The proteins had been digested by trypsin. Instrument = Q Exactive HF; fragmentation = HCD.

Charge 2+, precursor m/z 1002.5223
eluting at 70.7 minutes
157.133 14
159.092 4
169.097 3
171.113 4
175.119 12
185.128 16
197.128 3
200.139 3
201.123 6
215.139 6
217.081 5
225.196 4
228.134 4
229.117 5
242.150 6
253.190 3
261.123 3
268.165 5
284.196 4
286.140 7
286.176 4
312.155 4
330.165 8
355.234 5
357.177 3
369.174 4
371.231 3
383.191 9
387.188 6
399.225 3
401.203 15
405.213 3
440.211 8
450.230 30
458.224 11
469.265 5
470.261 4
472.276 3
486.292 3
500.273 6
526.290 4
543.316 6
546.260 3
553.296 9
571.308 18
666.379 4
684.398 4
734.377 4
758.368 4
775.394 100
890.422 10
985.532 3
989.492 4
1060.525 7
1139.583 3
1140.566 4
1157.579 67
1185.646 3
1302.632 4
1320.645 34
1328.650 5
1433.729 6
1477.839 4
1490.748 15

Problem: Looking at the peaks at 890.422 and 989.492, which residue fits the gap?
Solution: The spacing of 99.070 matches valine (V), whose residue mass is 99.068.

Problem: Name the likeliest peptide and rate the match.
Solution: SIAEIGIYPAVDPLDSTSR (95%) / SIEAIGIYPAVDPLDSTSR (5%)

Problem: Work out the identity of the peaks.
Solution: 157.133 -> internal IA-CO, 169.097 -> internal PA, 171.113 -> internal IG, 175.119 -> y1, 185.128 -> internal IA, 201.123 -> b2, 229.117 -> internal LD, 261.123 -> internal YP, 268.165 -> internal PAV, 284.196 -> internal IGI, 286.140 -> internal AVD, 312.155 -> internal VDP, 383.191 -> b4-H2O, 401.203 -> b4, 450.230 -> y4, 543.316 -> a6, 553.296 -> b6-H2O, 571.308 -> b6, 666.379 -> b7-H2O, 684.398 -> b7, 758.368 -> y7-NH3, 775.394 -> y7, 890.422 -> y8, 989.492 -> y9, 1060.525 -> y10, 1157.579 -> y11, 1302.632 -> y12-H2O, 1320.645 -> y12, 1433.729 -> y13, 1490.748 -> y14

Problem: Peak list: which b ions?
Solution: b2, b4, b6 and b7.

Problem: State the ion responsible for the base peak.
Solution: You are looking at y7 at m/z 775.394, which corresponds to the last 7 residues (PLDSTSR), charge 1+.